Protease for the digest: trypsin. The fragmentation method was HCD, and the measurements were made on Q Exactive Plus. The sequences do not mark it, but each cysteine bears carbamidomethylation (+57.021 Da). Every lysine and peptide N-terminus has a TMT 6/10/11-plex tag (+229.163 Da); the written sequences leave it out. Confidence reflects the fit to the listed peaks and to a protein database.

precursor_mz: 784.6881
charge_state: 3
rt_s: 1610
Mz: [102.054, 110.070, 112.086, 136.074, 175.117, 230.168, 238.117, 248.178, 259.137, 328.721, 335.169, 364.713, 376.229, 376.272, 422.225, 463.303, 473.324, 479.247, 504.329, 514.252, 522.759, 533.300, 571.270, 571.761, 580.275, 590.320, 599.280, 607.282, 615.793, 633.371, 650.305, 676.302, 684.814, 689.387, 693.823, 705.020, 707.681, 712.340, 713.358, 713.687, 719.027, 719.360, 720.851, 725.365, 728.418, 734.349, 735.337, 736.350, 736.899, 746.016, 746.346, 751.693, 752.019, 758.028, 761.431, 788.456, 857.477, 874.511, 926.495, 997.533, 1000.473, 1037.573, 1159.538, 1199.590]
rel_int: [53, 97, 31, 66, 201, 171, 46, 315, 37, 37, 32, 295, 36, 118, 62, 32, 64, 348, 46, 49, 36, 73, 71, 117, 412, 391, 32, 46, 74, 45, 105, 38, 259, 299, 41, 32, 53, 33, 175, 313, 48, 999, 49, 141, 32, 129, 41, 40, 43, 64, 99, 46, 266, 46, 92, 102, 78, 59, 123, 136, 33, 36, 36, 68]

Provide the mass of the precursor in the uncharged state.
2351.042 Da, where the mass equals 3 times (m/z − 1.00728).

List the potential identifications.
1) RLNDNDSDAS[Phospho]S[Phospho]VVGGTVTR (prob. 0.99)

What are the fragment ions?
112.09 [imm. R-17] | 175.12 [y1] | 230.17 [intact tag] | 259.14 [y2-17] | 364.71 [b4^2] | 479.25 [b6^2] | 514.25 [b7-17^2] | 522.76 [b7^2] | 533.30 [y5] | 571.27 [b8-18^2] | 571.76 [b8-17^2] | 580.28 [b8^2] | 590.32 [y6] | 607.28 [b9-17^2] | 615.79 [b9^2] | 650.31 [b10-98^2] | 689.39 [y7] | 728.42 [b4] | 752.02 [parent-98^3] | 788.46 [y8] | 857.48 [y9-98] | 1159.54 [b8]